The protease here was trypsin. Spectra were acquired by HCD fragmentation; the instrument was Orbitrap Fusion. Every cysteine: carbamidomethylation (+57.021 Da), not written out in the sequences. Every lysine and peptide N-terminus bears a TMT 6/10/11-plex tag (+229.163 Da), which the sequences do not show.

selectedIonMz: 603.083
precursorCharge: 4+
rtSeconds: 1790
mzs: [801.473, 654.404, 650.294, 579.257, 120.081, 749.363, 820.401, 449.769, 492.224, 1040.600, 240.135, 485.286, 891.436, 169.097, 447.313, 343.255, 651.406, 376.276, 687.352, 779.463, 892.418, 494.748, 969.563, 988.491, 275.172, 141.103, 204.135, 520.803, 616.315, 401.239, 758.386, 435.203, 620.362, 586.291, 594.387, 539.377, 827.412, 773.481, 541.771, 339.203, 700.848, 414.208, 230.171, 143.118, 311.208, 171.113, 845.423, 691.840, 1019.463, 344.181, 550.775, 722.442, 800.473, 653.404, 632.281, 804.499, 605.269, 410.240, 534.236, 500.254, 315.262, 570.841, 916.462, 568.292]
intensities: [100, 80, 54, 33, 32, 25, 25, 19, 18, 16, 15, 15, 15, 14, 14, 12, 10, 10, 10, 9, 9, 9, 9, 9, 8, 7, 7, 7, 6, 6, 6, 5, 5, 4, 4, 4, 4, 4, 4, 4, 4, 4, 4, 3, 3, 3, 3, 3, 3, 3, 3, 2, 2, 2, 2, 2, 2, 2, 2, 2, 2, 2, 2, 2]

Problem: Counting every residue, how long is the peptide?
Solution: It has 22 residues.

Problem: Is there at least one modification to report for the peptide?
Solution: No modifications to list.

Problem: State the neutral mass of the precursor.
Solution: First m/z − 1.00728, then × 4: 2408.303 Da.

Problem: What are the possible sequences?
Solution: {"ADEAAASATTAATGVLGAGFAK": "99%"}

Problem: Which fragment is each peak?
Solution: 120.081 is F immonium, 230.171 is whole tag, 376.276 is y1, 447.313 is y2, 594.387 is y3, 616.315 is b4, 651.406 is y4, 687.352 is b5, 722.442 is y5, 758.386 is b6, 779.463 is y6, 827.412 is b7-H2O, 845.423 is b7, 916.462 is b8